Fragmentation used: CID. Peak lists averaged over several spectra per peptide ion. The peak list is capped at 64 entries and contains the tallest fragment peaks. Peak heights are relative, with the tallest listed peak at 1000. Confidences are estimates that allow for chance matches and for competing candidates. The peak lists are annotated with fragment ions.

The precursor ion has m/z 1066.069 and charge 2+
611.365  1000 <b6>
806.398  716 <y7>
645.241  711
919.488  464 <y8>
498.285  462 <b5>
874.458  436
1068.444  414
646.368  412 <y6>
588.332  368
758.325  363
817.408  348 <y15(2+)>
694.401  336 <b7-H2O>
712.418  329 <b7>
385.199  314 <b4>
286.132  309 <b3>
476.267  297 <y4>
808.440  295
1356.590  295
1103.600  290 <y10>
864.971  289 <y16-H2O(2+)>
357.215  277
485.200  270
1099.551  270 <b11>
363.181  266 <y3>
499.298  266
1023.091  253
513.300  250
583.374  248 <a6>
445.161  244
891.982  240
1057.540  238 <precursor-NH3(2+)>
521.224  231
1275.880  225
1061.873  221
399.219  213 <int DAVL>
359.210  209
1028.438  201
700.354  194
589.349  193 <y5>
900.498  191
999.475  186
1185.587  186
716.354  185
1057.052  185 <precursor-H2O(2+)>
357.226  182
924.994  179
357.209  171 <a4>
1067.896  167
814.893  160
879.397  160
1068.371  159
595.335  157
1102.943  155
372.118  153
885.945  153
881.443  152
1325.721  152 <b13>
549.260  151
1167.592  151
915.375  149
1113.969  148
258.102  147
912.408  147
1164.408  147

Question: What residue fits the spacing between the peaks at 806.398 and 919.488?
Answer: The interval measures 113.090 and matches leucine or isoleucine (L/I), residue mass 113.084.

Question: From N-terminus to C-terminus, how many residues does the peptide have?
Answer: Residue count: 20.

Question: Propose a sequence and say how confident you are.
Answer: VDAVLLTDSNALLC[Carbamidomethyl]GILTDK
Assignment confidence: confident, 99%

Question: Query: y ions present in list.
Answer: y3, y4, y5, y6, y7, y8, y10 and y15.

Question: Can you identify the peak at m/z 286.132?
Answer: m/z 286.132 corresponds to b3, i.e. the first 3 residues (VDA), charge 1+.